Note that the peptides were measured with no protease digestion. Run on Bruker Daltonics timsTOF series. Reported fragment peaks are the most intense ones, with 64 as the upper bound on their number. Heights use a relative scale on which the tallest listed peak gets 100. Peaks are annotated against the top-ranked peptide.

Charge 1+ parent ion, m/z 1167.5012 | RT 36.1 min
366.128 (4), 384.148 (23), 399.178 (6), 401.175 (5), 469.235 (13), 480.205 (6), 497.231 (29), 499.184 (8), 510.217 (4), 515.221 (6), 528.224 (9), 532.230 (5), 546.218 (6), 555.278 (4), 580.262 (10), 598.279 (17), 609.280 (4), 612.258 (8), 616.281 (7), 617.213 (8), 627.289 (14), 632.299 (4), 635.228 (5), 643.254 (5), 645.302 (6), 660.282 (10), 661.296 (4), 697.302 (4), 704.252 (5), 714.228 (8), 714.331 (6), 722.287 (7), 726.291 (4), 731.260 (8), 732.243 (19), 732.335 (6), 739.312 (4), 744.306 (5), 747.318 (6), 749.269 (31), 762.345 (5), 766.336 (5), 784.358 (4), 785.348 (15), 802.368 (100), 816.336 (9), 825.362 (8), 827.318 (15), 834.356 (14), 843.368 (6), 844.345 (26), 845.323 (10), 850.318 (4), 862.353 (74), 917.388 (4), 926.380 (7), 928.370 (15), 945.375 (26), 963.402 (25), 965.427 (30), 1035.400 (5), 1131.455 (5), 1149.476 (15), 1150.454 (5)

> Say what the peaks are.
b3 366.128 | int. PDGN 384.148 | int. PDGNI 497.231 | int. PDGNIT 598.279 | b6-H2O 617.213 | b6 635.228 | b7-H2O 731.260 | b7-NH3 732.243 | b7 749.269 | y7-H2O 784.358 | y7-NH3 785.348 | y7 802.368 | a8 834.356 | b8-H2O 844.345 | b8-NH3 845.323 | b8 862.353 | b9 963.402 | y8 965.427 | precursor-H2O 1149.476 | precursor-NH3 1150.454

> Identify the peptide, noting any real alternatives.
  DSYPDGNITW (90%)

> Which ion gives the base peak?
m/z 802.368 is due to y7, that is, the last 7 residues (PDGNITW), charge 1+.

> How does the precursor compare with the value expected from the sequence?
Using the theoretical m/z of 1167.4953, one obtains an error of +5.1 ppm.

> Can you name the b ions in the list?
b3, b6, b7, b8 and b9.